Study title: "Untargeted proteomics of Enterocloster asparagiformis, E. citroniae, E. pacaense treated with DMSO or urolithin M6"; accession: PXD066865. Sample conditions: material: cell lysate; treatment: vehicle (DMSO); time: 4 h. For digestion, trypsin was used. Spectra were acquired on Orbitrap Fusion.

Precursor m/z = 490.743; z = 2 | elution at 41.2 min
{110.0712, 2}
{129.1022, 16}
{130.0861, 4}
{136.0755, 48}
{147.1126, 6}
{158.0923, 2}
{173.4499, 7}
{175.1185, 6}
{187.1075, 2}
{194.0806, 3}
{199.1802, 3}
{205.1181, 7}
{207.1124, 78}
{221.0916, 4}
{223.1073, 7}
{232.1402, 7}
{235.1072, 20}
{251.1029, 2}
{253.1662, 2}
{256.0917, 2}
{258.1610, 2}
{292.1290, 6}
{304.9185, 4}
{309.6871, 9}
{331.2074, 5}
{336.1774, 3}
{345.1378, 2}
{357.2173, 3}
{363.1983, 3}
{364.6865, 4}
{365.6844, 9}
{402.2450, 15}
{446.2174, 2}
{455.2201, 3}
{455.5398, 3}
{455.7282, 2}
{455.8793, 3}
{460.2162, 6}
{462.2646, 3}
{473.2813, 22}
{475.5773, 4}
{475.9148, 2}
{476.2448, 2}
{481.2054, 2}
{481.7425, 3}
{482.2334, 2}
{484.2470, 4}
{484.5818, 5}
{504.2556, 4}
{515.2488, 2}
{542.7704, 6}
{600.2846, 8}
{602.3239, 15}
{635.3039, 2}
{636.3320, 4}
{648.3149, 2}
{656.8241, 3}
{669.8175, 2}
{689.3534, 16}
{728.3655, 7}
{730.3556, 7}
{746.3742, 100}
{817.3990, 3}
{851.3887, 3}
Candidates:
#1 AYGSEAAVGR: 0.99
PTMs: none
Theoretical neutral mass: 979.4723 Da
Matched intensity: 68%
Bond coverage: 9 of 9
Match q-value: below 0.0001
Protein match: Oxidoreductase, aldo/keto reductase family protein (CLOSTASPAR_01055, C0CVQ2)
Order not shown by the fragments: none
Peak labels: 746.3742 = y8; 207.1124 = a2; 136.0755 = Y immonium; 473.2813 = y5; 235.1072 = b2; 689.3534 = y7; 602.3239 = y6; 402.2450 = y4; 232.1402 = y2; 728.3655 = y8-H2O; 175.1185 = y1; 292.1290 = b3; 331.2074 = y3; 364.6865 = y8-H2O^2+; 221.0916 = internal YG; 455.2201 = y9^2+; 336.1774 = y7-H2O^2+; 482.2334 = p-NH3^2+; 446.2174 = y9-H2O^2+; 158.0923 = y1-NH3; 345.1378 = internal GSEA